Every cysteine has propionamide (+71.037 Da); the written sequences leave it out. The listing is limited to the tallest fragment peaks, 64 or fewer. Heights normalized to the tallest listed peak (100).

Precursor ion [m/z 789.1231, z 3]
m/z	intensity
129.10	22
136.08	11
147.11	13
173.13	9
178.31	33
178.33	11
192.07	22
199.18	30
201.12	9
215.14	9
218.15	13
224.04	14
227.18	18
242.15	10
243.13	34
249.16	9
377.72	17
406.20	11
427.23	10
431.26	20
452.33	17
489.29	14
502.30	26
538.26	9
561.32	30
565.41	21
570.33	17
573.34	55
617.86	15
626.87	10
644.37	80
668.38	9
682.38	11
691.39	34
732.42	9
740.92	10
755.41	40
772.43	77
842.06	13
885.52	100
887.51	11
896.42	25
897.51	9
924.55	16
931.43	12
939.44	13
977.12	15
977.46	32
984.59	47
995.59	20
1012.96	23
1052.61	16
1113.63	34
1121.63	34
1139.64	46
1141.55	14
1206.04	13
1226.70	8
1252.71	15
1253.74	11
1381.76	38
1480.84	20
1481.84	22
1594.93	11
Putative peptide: KPLIISGTNAGSIEVIQAAANVAK
Assignment confidence: 0.50
Runners-up: KPLIISGTNAGSLEVIQAAANVAK 0.50
Measured neutral mass: 2364.347 Da
Ion assignments under the best match:
- 147.11: y1
- 218.15: y2
- 431.26: y4
- 502.30: y5
- 573.34: y6
- 644.37: y7
- 772.43: y8
- 885.52: y9
- 984.59: y10
- 1113.63: y11
- 1226.70: y12
- 452.33: b4
- 565.41: b5
- 924.55: b9
- 995.59: b10
- 1052.61: b11
- 1139.64: b12
- 570.33: b12²⁺
- 626.87: b13²⁺
- 1381.76: b14
- 691.39: b14²⁺
- 1480.84: b15
- 740.92: b15²⁺
- 129.10: y1-H2O
- 201.12: y2-NH3
- 755.41: y8-NH3
- 489.29: b10-H2O²⁺
- 1121.63: b12-H2O
- 561.32: b12-H2O²⁺
- 617.86: b13-H2O²⁺
- 682.38: b14-H2O²⁺
- 199.18: LI-CO internal
- 215.14: IE-CO internal
- 227.18: LI internal
- 242.15: IQ internal
- 243.13: IE internal
- 1481.84: b15 M+1

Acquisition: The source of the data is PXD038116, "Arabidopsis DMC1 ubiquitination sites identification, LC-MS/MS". The digesting enzyme was trypsin. MS used: Orbitrap Fusion Lumos.